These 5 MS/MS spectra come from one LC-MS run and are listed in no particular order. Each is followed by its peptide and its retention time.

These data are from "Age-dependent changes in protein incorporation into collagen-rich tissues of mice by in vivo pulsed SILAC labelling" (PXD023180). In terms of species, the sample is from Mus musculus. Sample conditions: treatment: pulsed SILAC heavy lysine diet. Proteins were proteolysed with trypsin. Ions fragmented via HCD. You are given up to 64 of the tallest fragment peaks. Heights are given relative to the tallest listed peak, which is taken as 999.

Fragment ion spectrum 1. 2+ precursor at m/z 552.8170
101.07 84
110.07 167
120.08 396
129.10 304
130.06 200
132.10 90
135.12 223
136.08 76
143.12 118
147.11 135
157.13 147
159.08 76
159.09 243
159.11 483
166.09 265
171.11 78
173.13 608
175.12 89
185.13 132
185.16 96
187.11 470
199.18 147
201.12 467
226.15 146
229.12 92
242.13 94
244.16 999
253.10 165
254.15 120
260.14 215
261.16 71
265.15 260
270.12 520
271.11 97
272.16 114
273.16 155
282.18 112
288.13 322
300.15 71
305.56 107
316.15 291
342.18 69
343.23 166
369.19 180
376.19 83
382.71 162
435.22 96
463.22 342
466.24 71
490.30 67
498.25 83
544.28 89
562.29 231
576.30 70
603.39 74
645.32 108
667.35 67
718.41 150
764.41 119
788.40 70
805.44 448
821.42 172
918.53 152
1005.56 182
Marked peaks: y1 at 147.11 | y2 at 244.16 | y3 at 343.23 | y4 at 490.30 | y5 at 603.39 | y6 at 718.41 | y7 at 805.44 | y8 at 918.53 | y9 at 1005.56 | b2 at 187.11 | y1-H2O at 129.10 | y2-H2O at 226.15 | b3-H2O at 282.18 | a2 at 159.11 | int ISD at 316.15 | int DLF at 376.19 | int SDLF at 463.22 | imm(F) at 120.08
First choice: VSISDLFVPK [very strong]
tR = 58.2 min

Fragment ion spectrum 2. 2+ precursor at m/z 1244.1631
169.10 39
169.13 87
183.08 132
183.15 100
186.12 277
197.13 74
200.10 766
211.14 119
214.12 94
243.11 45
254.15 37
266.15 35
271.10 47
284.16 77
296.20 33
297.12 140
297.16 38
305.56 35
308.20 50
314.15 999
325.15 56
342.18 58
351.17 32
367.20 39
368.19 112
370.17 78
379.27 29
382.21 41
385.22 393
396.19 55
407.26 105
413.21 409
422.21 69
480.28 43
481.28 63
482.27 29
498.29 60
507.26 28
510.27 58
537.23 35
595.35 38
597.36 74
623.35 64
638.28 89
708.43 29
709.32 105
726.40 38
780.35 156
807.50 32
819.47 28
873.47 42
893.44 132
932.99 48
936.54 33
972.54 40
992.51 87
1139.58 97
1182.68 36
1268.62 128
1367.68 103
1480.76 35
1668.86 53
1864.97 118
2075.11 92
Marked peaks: y4 at 422.21 | y5 at 537.23 | y6 at 638.28 | y7 at 709.32 | y8 at 780.35 | y9 at 893.44 | y10 at 992.51 | y11 at 1139.58 | y12 at 1268.62 | y13 at 1367.68 | y14 at 1480.76 | y16 at 1668.86 | y18 at 1864.97 | y18++ at 932.99 | y20 at 2075.11 | b2 at 200.10 | b3 at 314.15 | b4 at 413.21 | b5 at 510.27 | b6 at 623.35 | b8 at 819.47 | b2-NH3 at 183.08 | b3-NH3 at 297.12 | b4-NH3 at 396.19 | a4 at 385.22 | a5 at 482.27 | a6 at 595.35 | int VP-CO at 169.13 | int PL-CO at 183.15 | int NV-CO at 186.12 | int VP at 197.13 | int PL at 211.14 | int NV at 214.12 | int QN at 243.11 | int PVS-H2O at 266.15 | int PVS at 284.16 | int PLP at 308.20 | int QNV at 342.18 | int VPLP at 407.26 | int PVSTL at 498.29 | int PVSTLV at 597.36
First choice: AQNVPLPVSTLVEFVIAATDCTAK [very strong]
tR = 79.0 min

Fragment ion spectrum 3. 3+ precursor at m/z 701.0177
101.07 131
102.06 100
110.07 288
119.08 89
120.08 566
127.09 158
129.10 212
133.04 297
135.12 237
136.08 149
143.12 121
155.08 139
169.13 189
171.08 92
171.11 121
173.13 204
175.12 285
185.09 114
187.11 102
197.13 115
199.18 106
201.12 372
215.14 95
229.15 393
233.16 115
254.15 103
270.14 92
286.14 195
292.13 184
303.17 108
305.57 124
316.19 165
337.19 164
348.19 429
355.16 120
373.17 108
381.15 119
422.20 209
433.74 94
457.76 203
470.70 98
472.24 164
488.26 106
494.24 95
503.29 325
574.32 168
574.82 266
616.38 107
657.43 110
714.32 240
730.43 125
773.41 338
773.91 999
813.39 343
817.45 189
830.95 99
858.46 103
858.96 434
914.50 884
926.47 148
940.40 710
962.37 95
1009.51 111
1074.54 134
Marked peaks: y1 at 175.12 | y5 at 503.29 | y6 at 616.38 | y7 at 730.43 | y8 at 817.45 | y9 at 914.50 | y9++ at 457.76 | y10 at 1074.54 | b3 at 381.15 | b4 at 494.24 | b6 at 714.32 | b7 at 813.39 | b8 at 926.47 | b9-H2O at 1009.51 | imm(E) at 102.06 | imm(H) at 110.07 | imm(C(cam)) at 133.04 | imm(Y) at 136.08
First choice: NEHLGYVLTC(+57.02)PSNLGTGLR [very strong]
tR = 46.1 min

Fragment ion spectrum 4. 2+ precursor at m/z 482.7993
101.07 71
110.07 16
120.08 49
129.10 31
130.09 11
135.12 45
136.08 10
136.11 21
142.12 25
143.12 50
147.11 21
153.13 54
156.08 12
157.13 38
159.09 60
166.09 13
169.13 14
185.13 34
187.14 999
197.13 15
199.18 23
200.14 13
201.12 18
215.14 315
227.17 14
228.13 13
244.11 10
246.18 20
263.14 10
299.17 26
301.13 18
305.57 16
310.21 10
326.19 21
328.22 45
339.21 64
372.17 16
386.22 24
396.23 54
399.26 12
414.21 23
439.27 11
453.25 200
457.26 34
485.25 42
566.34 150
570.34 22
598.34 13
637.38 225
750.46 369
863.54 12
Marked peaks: y1 at 153.13 | y2 at 339.21 | y3 at 396.23 | y4 at 453.25 | y5 at 566.34 | y6 at 637.38 | y7 at 750.46 | y8 at 863.54 | b2 at 215.14 | b3 at 328.22 | b4 at 399.26 | y1-H2O at 135.12 | y1-NH3 at 136.11 | b2-H2O at 197.13 | b3-H2O at 310.21 | a2 at 187.14 | int LA-CO at 157.13 | int LA at 185.13 | int LL-CO at 199.18 | int LL at 227.17 | int IGG at 228.13 | int GW at 244.11 | int AIGG at 299.17 | int GGW at 301.13 | int IGGW at 414.21 | imm(W) at 159.09
First choice: TLLAIGGWK(+6.02) [very strong]
tR = 50.1 min

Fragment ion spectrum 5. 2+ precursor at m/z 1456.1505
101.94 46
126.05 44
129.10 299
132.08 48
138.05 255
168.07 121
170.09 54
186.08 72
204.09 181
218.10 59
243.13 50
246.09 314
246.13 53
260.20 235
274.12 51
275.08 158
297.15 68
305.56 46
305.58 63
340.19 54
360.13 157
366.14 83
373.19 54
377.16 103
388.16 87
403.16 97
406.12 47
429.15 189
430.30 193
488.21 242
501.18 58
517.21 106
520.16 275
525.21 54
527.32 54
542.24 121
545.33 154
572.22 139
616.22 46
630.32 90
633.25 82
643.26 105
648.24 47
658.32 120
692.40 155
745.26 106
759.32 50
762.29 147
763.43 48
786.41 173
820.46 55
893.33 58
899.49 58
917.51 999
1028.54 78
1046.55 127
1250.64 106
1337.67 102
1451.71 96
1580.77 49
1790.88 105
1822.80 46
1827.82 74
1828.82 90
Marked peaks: y2 at 260.20 | y4 at 430.30 | y5 at 545.33 | y6 at 692.40 | y7 at 763.43 | y8 at 820.46 | y9 at 917.51 | y10 at 1046.55 | y12 at 1250.64 | y13 at 1337.67 | y14 at 1451.71 | y15 at 1580.77 | y17 at 1790.88 | b2 at 246.09 | b3 at 360.13 | b4 at 520.16 | b5 at 633.25 | b6 at 762.29 | b7 at 893.33 | y5-H2O at 527.32 | y9-H2O at 899.49 | y10-H2O at 1028.54 | b5-NH3 at 616.22 | b6-NH3 at 745.26 | a2 at 218.10 | int IE at 243.13 | int C(+57.02)I-CO at 246.13 | int C(+57.02)I at 274.12 | int NC(+57.02) at 275.08 | int PLE at 340.19 | int PGAF at 373.19 | int NC(+57.02)I at 388.16 | int C(+57.02)IE at 403.16 | int MNC(+57.02) at 406.12 | int PGAFD at 488.21 | int NC(+57.02)IE at 517.21
First choice: NMNC(+57.02)IEMGGNPLENSGFEPGAFDGLKL [very strong]
tR = 68.5 min